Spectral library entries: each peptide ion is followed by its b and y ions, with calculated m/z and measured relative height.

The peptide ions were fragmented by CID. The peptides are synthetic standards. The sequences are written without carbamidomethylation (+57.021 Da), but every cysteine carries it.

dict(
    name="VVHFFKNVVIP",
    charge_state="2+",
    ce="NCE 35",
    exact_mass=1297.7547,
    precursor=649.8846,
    mz_array=[229.155,315.674,335.218,336.203,379.721,408.753,482.287,483.271,486.277,535.811,550.816,592.353,630.340,669.429,816.498,872.478,971.546,1070.615,1183.699],
    intensity_array=[1.9,0.2,1.6,0.7,0.2,0.1,1.3,2.2,0.6,14.2,3.6,100.0,2.0,0.8,1.0,0.5,1.6,7.2,6.8],
    ann=["y2","b5 2+","y6 2+","b3","b6 2+","y7 2+","y8 2+","b4","b8 2+","b9 2+","y9 2+","b10 2+","b5","y6","y7","b7","b8","b9","b10"]
)

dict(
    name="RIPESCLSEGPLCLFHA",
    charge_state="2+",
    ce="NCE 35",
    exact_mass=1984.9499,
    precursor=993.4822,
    mz_array=[367.245,374.182,457.731,472.237,487.266,496.288,522.253,536.758,565.269,565.769,583.320,613.795,622.311,647.297,670.337,702.326,743.350,750.353,760.381,806.895,810.363,856.435,857.434,858.890,880.429,914.455,915.432,943.467,1043.498,1072.509,1129.531,1130.530,1226.583,1243.614,1339.667,1403.645,1490.677,1499.698,1612.782,1619.719,1716.772,1759.851,1829.856],
    intensity_array=[0.9,12.6,1.1,1.9,7.1,16.3,2.5,0.5,2.9,2.9,4.7,2.7,1.4,18.9,10.9,3.3,11.5,16.8,5.0,26.8,5.7,27.2,29.2,13.7,27.2,63.0,27.5,26.7,10.7,83.2,32.0,31.7,5.0,8.5,39.8,3.8,20.6,18.3,43.5,1.0,20.6,100.0,0.9],
    ann=["b3","y3","y8 2+","b8 2+","y4","b4","y9 2+","b9 2+","b10 2+","y10 2+","b5","b11 2+","y11 2+","y5","b12 2+","y12 2+","b6","b13 2+","y6","b14 2+","y14 2+","b7","y7","y15 2+","b15 2+","y8","y16 2+","b8","y9","b9","b10","y10","b11","y11","b12","y12","y13","b13","b14","y14","y15","b15","y16"]
)

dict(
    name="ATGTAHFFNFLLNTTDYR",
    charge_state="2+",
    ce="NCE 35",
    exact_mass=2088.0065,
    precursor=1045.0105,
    mz_array=[331.161,338.182,453.209,474.222,539.257,547.756,604.298,628.817,655.305,686.326,702.351,717.862,768.386,769.348,818.910,833.394,844.415,879.934,882.432,930.457,947.437,957.955,958.968,995.516,1009.492,1094.505,1142.584,1207.589,1256.627,1320.674,1403.695,1434.716,1535.764,1550.764,1636.812,1687.823,1751.839,1758.860],
    intensity_array=[1.2,37.5,2.2,0.9,15.3,2.4,3.5,1.4,11.9,30.4,3.7,6.6,0.7,42.2,1.1,23.4,32.2,1.1,43.8,16.8,18.4,3.4,15.1,45.7,9.6,27.0,23.2,35.7,57.5,40.0,100.0,24.9,13.5,80.2,6.0,24.2,57.1,2.5],
    ann=["b4","y2","y3","b9 2+","b6","b10 2+","b11 2+","y10 2+","y5","b7","y11 2+","b13 2+","b14 2+","y6","b15 2+","b8","y13 2+","y14 2+","y7","y15 2+","b9","b17 2+","y16 2+","y8","y17 2+","b10","y9","b11","y10","b12","y11","b13","b14","y12","b15","y13","b16","y14"]
)

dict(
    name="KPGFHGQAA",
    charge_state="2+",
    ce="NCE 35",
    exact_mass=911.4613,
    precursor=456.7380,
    mz_array=[161.092,226.155,283.176,284.156,289.151,312.666,344.164,346.172,376.696,392.690,412.214,430.245,483.231,567.304,624.325,630.299,687.321,752.384,784.374,823.421],
    intensity_array=[3.1,4.2,0.3,0.3,0.8,1.7,0.1,2.6,44.5,10.0,100.0,5.3,5.8,11.2,5.0,1.0,5.9,8.8,13.8,0.4],
    ann=["y2","b2","b3","b5 2+","y3","b6 2+","y7 2+","y4","b7 2+","y8 2+","b8 2+","b4","y5","b5","b6","y6","y7","b7","y8","b8"]
)

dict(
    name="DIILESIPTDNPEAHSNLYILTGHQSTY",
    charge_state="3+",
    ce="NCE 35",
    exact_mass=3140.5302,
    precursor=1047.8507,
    mz_array=[318.143,342.202,346.654,370.161,397.177,455.286,498.219,510.261,584.329,591.793,635.278,648.335,671.361,692.300,705.357,748.873,784.445,793.348,817.402,823.407,852.921,866.923,881.498,906.432,917.442,923.945,1019.516,1022.990,1062.018,1080.503,1097.573,1179.553,1182.579,1211.615,1254.137,1295.663,1308.668,1409.706,1437.711,1496.738,1508.748,1633.797,1704.834,1732.839,1930.929,1959.966],
    intensity_array=[0.1,1.8,0.1,0.1,0.1,2.1,0.3,0.1,3.3,0.1,1.0,0.1,3.5,2.6,0.1,0.8,4.7,3.4,0.7,0.3,0.3,0.2,0.7,4.8,0.5,1.1,3.1,4.3,1.9,5.7,0.2,100.0,3.4,0.7,0.7,0.7,0.1,0.1,0.1,0.4,0.2,0.2,0.2,0.1,0.2,0.1],
    ann=["y5 2+","b3","y6 2+","y3","y7 2+","b4","y4","y9 2+","b5","y10 2+","y5","y11 2+","b6","y6","y12 2+","y13 2+","b7","y7","y14 2+","b15 2+","y15 2+","b16 2+","b8","y8","y16 2+","b17 2+","y9","y18 2+","b19 2+","y19 2+","b10","y21 2+","y10","b11","b23 2+","y11","b12","y12","b13","y13","b14","y14","y15","b16","y17","b18"]
)

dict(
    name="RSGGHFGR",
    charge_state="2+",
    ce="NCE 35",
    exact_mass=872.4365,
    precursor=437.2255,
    mz_array=[175.119,179.595,232.140,244.140,248.125,258.638,287.148,321.659,350.170,358.183,359.175,379.209,495.242,516.268,573.289,630.311,642.311,699.332,717.343],
    intensity_array=[39.8,0.1,9.7,6.8,15.5,2.6,3.1,12.4,46.2,12.8,61.8,15.5,56.6,9.3,14.2,37.9,19.2,74.3,100.0],
    ann=["y1","b4 2+","y2","b2","b5 2+","y4 2+","y5 2+","b6 2+","b7 2+","b4","y7 2+","y3","b5","y4","y5","y6","b6","b7","y7"]
)

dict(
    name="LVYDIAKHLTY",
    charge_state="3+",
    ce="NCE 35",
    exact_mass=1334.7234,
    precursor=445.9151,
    mz_array=[182.081,213.160,267.140,283.129,331.187,366.706,376.223,396.213,402.237,423.248,470.766,480.761,491.250,527.308,533.272,577.832,604.334,611.827,661.367,675.371,732.404,803.466,845.488,940.525,960.515,1053.609,1123.578],
    intensity_array=[20.7,79.2,0.1,12.3,2.2,2.5,2.8,1.8,0.7,50.7,2.2,13.7,10.3,4.4,3.5,100.0,3.1,99.4,4.5,1.3,7.6,0.1,3.8,0.9,1.1,0.1,0.1],
    ann=["y1","b2","y4 2+","y2","y5 2+","y6 2+","b3","y3","b7 2+","y7 2+","b8 2+","y8 2+","b4","b9 2+","y4","b10 2+","b5","y10 2+","y5","b6","y6","b7","y7","b8","y8","b9","y9"]
)

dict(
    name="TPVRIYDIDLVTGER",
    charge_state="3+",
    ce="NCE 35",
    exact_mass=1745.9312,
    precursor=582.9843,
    mz_array=[175.119,181.095,199.108,231.619,281.153,284.184,298.176,304.162,337.695,361.183,365.716,395.209,423.229,451.751,454.277,462.231,479.771,509.264,537.285,561.299,567.361,590.796,593.827,643.361,647.338,674.383,693.885,722.396,725.388,730.425,774.923,786.917,789.410,823.449,845.452,902.494,958.536,1017.521,1073.563,1180.584,1186.647,1285.715],
    intensity_array=[1.3,0.1,0.5,0.3,2.4,0.4,0.9,2.6,3.7,42.9,1.7,2.9,11.7,1.7,1.8,100.0,12.5,0.4,39.7,65.6,2.9,0.3,31.1,36.6,0.7,15.3,27.9,2.3,1.6,3.1,5.2,2.9,20.2,1.5,12.2,1.6,8.0,1.8,19.2,0.1,7.9,0.4],
    ann=["y1","y3 2+","b2","y4 2+","y5 2+","b5 2+","b3","y2","y6 2+","y3","b6 2+","y7 2+","b7 2+","y8 2+","b4","y4","b8 2+","y9 2+","b9 2+","y5","b5","y10 2+","b10 2+","b11 2+","y11 2+","y6","b12 2+","b13 2+","y12 2+","b6","y13 2+","b14 2+","y7","y14 2+","b7","y8","b8","y9","b9","y10","b10","b11"]
)

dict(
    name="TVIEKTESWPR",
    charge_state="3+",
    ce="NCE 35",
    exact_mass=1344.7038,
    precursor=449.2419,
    mz_array=[136.589,175.119,201.123,272.172,273.145,286.176,314.207,336.700,337.666,388.190,401.221,443.250,452.238,458.251,516.759,537.777,545.283,571.345,573.301,622.835,672.393,674.326,775.373,801.435,888.467,903.468,1074.547],
    intensity_array=[0.1,0.2,7.3,0.6,0.2,0.1,0.5,0.1,0.1,0.1,0.3,0.4,0.1,0.2,4.7,0.1,0.5,0.1,100.0,1.2,0.1,0.2,0.3,0.1,0.1,0.1,0.1],
    ann=["y2 2+","y1","b2","y2","y4 2+","b5 2+","b3","b6 2+","y5 2+","y6 2+","b7 2+","b4","y7 2+","y3","y8 2+","b9 2+","y4","b5","y9 2+","y10 2+","b6","y5","y6","b7","b8","y7","b9"]
)

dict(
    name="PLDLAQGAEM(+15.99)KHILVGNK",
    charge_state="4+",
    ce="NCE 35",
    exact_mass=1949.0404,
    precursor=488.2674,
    mz_array=[147.113,209.126,211.144,261.156,265.668,303.527,318.177,322.211,326.171,352.539,395.553,417.246,419.232,436.552,438.240,439.255,474.247,480.926,504.605,510.292,511.941,528.305,530.330,542.299,580.642,585.795,592.826,601.986,618.336,628.345,638.351,643.414,654.324,656.856,695.372,710.866,720.885,756.404,766.409,767.408,780.473,812.946,845.453,870.459,895.452,1042.487,1055.603,1170.582],
    intensity_array=[2.0,0.5,9.0,2.0,2.4,1.4,5.4,6.6,13.5,2.7,4.7,24.9,9.1,4.7,26.4,21.2,16.6,20.5,9.5,30.0,8.0,10.8,24.0,9.0,75.8,2.9,12.0,9.2,49.0,9.1,6.9,6.5,14.7,100.0,7.0,3.0,12.8,8.6,0.7,1.9,2.9,2.0,0.7,1.2,1.2,0.1,0.2,0.3],
    ann=["y1","y4 2+","b2","y2","y5 2+","y8 3+","y3","y6 2+","b3","y9 3+","y10 3+","y4","y11 3+","b12 3+","y12 3+","b4","b13 3+","y13 3+","y14 3+","b5","b14 3+","y9 2+","y5","y15 3+","y16 3+","b11 2+","y10 2+","b17 3+","y17 3+","y11 2+","b6","y6","b12 2+","y12 2+","b7","b13 2+","y13 2+","y14 2+","b8","b14 2+","y7","y15 2+","b16 2+","y16 2+","b9","b10","y9","b11"]
)

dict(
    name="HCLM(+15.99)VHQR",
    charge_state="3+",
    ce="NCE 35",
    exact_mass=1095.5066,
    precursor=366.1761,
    mz_array=[149.552,152.092,175.119,206.094,220.622,270.156,279.612,298.097,303.178,329.146,343.674,400.216,411.181,440.236,480.231,539.305,558.216,657.285,794.344],
    intensity_array=[0.8,2.2,75.5,5.4,19.4,27.6,30.7,15.6,28.6,11.2,40.5,28.2,11.9,100.0,70.7,17.8,13.3,7.1,0.7],
    ann=["b2 2+","y2 2+","y1","b3 2+","y3 2+","y4 2+","b4 2+","b2","y2","b5 2+","y5 2+","y6 2+","b3","y3","y7 2+","y4","b4","b5","b6"]
)

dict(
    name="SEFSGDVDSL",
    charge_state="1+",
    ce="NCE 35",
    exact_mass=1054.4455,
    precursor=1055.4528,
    mz_array=[334.161,364.150,433.229,451.182,508.204,548.256,605.278,623.231,692.310,722.299,837.326,839.378,924.358,968.421],
    intensity_array=[0.7,10.4,8.7,4.8,2.8,5.4,66.7,39.6,37.8,95.0,100.0,87.3,91.4,0.6],
    ann=["y3","b3","y4","b4","b5","y5","y6","b6","y7","b7","b8","y8","b9","y9"]
)